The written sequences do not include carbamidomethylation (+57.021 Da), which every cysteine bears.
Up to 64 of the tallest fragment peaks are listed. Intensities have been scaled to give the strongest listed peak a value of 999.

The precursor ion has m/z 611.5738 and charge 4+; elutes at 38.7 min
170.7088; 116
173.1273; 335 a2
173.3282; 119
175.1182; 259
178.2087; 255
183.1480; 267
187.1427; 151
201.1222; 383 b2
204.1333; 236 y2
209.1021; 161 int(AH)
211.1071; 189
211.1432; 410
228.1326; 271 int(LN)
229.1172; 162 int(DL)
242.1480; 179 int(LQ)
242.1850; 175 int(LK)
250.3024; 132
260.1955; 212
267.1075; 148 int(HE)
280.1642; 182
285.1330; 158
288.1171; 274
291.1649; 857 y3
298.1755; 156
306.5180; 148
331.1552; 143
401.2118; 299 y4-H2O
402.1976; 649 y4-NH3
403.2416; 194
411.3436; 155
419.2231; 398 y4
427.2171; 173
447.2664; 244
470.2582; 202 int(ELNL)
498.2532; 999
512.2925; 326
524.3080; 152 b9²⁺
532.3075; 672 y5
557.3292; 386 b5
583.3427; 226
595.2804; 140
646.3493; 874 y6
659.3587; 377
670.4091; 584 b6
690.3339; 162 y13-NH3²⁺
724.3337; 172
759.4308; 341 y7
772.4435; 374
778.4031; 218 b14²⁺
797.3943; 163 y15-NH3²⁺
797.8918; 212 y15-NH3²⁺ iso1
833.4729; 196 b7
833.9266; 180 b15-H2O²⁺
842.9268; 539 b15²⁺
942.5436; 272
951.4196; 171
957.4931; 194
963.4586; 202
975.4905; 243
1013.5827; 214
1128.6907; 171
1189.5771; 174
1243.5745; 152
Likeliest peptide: LSLKDLYTIAHENGELNLQSGK (almost certain, 99%)
Molecular formula: C107H175N29O36
Monoisotopic mass: 2442.2755 Da
Precursor error: -3.8 ppm
Bonds covered: 12 of 21
From protein: Xylose isomerase (xylA, A5FID3)
Taxon: Flavobacterium johnsoniae

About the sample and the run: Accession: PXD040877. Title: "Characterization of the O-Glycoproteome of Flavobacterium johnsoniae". The sample originates from Flavobacterium johnsoniae UW101. Sample conditions: strain: UW101; material: soluble fraction; extract: SDS-PAGE gel bands, trypsin digest. Digestion enzyme: trypsin. Acquisition was done on Orbitrap Fusion Lumos.